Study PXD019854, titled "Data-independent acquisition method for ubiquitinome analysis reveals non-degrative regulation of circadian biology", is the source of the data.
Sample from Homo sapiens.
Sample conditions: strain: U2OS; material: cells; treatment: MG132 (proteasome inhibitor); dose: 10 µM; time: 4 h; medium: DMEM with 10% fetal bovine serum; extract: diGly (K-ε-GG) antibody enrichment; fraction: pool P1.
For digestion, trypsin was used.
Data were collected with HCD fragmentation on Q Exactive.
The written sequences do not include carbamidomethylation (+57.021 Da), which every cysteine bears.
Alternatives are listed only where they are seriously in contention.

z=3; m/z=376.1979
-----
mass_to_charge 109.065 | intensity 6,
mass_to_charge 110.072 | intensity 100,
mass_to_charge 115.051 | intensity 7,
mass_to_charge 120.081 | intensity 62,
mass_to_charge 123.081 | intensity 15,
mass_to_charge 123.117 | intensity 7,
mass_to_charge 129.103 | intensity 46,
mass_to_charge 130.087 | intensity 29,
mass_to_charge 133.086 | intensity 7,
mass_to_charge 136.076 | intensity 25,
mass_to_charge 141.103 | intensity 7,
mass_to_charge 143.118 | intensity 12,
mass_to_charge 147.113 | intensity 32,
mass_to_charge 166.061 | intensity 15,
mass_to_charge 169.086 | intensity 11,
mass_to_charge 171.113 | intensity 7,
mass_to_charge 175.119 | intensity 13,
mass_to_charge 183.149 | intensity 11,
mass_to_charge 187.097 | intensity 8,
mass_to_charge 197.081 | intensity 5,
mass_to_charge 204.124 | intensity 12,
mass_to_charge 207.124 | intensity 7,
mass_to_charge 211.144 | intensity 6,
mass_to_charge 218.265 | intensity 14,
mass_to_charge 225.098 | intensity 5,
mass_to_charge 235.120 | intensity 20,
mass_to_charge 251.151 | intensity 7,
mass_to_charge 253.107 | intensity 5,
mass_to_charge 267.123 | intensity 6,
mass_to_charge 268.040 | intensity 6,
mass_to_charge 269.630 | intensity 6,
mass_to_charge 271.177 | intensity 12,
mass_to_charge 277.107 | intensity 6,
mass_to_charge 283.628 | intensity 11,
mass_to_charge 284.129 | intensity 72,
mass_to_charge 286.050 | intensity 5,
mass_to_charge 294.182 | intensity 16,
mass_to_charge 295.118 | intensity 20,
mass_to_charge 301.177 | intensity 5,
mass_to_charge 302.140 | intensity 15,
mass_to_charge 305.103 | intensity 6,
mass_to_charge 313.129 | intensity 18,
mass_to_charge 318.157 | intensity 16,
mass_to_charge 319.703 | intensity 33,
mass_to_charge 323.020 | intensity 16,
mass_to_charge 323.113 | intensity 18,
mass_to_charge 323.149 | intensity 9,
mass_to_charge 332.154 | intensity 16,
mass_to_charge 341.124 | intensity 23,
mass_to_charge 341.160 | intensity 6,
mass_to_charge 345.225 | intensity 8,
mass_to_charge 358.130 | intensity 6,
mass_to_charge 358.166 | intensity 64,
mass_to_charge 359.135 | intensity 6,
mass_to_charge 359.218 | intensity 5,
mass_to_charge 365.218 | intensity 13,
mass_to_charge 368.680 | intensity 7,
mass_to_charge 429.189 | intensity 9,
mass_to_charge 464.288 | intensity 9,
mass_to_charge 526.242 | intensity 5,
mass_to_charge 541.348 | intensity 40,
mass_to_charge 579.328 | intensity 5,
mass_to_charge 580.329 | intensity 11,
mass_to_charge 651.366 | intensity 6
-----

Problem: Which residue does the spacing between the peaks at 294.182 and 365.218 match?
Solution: The spacing comes out at 71.036. That corresponds to alanine (A), residue mass 71.037.

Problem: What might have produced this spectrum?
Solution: PHSGFHVAFK (99%)

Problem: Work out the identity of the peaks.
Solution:
| m/z | ion |
|---|---|
| 110.072 | immonium H |
| 120.081 | immonium F |
| 129.103 | y1-H2O |
| 147.113 | y1 |
| 130.087 | y1-NH3 |
| 235.120 | b2 |
| 332.154 | b6^2 |
| 294.182 | y2 |
| 365.218 | y3 |
| 429.189 | internal HSGF |
| 323.149 | b6-H2O^2 |
| 464.288 | y4 |
| 207.124 | a2 |
| 301.177 | y5^2 |
| 526.242 | b5 |

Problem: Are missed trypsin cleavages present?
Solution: It has none.

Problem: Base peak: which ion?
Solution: For m/z 110.072, the assignment is immonium H: the immonium ion of histidine.